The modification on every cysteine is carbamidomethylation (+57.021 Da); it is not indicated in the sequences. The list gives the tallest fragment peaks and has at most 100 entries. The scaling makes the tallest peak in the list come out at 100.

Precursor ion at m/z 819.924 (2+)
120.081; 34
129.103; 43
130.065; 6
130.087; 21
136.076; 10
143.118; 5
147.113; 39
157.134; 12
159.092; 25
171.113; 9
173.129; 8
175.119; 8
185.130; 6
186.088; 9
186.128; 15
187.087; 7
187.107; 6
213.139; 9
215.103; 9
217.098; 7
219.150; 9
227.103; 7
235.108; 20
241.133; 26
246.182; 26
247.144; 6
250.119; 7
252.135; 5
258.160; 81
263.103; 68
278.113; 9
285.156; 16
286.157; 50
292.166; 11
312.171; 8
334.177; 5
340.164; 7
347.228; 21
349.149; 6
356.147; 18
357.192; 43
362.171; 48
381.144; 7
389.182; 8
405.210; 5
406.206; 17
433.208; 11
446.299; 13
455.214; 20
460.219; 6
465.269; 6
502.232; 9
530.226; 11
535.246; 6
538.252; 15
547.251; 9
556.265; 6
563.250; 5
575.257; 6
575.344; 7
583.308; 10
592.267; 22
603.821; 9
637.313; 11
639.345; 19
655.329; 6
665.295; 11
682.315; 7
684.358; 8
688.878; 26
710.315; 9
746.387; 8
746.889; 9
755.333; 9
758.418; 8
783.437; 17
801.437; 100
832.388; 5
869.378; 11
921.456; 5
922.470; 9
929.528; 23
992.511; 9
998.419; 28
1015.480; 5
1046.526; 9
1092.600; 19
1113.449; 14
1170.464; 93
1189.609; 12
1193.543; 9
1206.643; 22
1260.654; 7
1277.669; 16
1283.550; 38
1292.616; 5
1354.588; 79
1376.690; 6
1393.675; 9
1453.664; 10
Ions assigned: y1 +K at 147.113, y2 +V at 246.182, y3 +T at 347.228, y4 +V at 446.299, y5 +E at 575.344, y7 +PE at 801.437, y8 +K at 929.528, y8++ at 465.269, y9 +Y at 1092.600, y10 +N at 1206.643, y10++ at 603.821, y11 +A at 1277.669, y11++ at 639.345, y12++ +V at 688.878, y13++ +D at 746.387, b2 +FD at 263.103, b3 +V at 362.171, b4 +A at 433.208, b5 +N at 547.251, b6 +Y at 710.315, b10 at 1193.543, b11 +V at 1292.616, b12 +T at 1393.675, y1-H2O at 129.103, y1-NH3 at 130.087, y10-NH3 at 1189.609, y11-NH3 at 1260.654, b5-NH3 at 530.226, a2 at 235.108, a3 at 334.177, a4 at 405.210, int(VAN) at 285.156, int(ANY) at 349.149, int(PEE) at 356.147, int(PEEV) at 455.214, int(PEEVT) at 556.265, int(PEEVTV) at 655.329, immonium F at 120.081, immonium Y at 136.076, y13++ isotope at 746.889
Peptide matches: {"FDVANYKPEEVTVK": "99%"}
Modified residues: none; Molecular formula: C75H115N17O24; Calculated mass: 1637.8301 Da; Observed mass: 1637.833 Da
Likely co-fragmented peptide: WVAIGDENYGEGSSR [z=2] - y1 at 175.119, b2 at 286.157, b3 at 357.192, y4 at 406.206, y5 at 535.246, y6 at 592.267, y7 at 755.333, y8 at 869.378, y9 at 998.419, y10 at 1113.449, y11 at 1170.464, y12 at 1283.550, y13 at 1354.588, y14 at 1453.664

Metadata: Proteins were proteolysed with trypsin. The method of fragmentation was HCD.